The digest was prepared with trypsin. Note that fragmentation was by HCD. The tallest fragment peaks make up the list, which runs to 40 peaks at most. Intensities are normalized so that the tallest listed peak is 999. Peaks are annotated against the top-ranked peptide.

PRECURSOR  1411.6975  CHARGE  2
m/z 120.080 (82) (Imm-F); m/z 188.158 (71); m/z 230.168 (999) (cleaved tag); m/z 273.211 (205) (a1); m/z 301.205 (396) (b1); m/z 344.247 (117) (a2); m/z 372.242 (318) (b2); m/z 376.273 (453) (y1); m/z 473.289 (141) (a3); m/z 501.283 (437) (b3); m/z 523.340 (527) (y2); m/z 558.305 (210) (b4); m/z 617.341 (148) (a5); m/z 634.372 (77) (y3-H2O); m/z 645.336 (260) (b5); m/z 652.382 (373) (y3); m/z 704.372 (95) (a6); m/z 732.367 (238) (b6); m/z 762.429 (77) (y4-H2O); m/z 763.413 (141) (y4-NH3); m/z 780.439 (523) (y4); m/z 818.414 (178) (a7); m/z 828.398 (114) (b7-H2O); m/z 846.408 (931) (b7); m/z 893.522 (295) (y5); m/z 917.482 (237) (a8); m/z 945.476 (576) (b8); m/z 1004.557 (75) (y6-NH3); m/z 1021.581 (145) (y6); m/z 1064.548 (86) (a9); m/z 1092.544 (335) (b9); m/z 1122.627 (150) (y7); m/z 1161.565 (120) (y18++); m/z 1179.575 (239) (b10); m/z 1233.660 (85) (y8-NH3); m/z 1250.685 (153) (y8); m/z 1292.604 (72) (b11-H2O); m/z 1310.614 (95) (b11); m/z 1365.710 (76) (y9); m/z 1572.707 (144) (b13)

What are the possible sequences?
* [+229.1629]-AAEGSSNVFSMFDQTQIQEFK[+229.1629] (confident)

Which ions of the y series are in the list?
y1, y2, y3, y4, y5, y6, y7, y8, y9 and y18.